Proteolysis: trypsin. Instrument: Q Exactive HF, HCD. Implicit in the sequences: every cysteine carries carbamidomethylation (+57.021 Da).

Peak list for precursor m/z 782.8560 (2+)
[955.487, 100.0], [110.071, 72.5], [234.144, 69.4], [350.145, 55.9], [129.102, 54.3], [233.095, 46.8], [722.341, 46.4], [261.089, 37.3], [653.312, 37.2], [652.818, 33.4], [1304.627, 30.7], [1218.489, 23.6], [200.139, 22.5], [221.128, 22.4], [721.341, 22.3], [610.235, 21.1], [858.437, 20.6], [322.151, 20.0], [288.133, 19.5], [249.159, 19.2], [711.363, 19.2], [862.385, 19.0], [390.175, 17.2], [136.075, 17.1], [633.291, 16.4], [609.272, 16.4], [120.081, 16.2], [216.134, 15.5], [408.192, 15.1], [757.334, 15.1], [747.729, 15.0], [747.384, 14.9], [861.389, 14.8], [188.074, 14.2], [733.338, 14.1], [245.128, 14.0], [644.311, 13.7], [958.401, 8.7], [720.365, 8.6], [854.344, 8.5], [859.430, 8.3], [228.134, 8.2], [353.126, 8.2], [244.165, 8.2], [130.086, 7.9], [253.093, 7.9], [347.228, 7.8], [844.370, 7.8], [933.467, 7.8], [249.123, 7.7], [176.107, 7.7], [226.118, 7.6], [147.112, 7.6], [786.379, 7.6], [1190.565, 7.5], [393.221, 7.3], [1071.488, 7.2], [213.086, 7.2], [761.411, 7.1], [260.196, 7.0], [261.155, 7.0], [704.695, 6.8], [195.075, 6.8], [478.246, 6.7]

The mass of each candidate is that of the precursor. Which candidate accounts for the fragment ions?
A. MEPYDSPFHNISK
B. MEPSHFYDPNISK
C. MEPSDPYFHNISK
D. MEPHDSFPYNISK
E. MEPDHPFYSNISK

Candidate E: MEPDHPFYSNISK.

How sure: firm
Peak identities: 110.07 = immonium H, 120.08 = immonium F, 129.10 = y(1)-H2O, 130.09 = y(1)-NH3, 136.08 = immonium Y, 147.11 = y(1), 200.14 = int. NI-CO, 213.09 = int. PD, 216.13 = y(2)-H2O, 228.13 = int. NI, 233.10 = a(2), 234.14 = y(2), 245.13 = int. PF, 253.09 = int. DH, 261.09 = b(2), 347.23 = y(3), 350.15 = int. PDH, 408.19 = int. PFY, 478.25 = y(8)++, 610.24 = b(5), 644.31 = y(11)-NH3++, 652.82 = y(11)++, 711.36 = y(6), 757.33 = int. PDHPFY, 854.34 = b(7), 858.44 = y(7), 955.49 = y(8), 1218.49 = b(10), 1304.63 = y(11)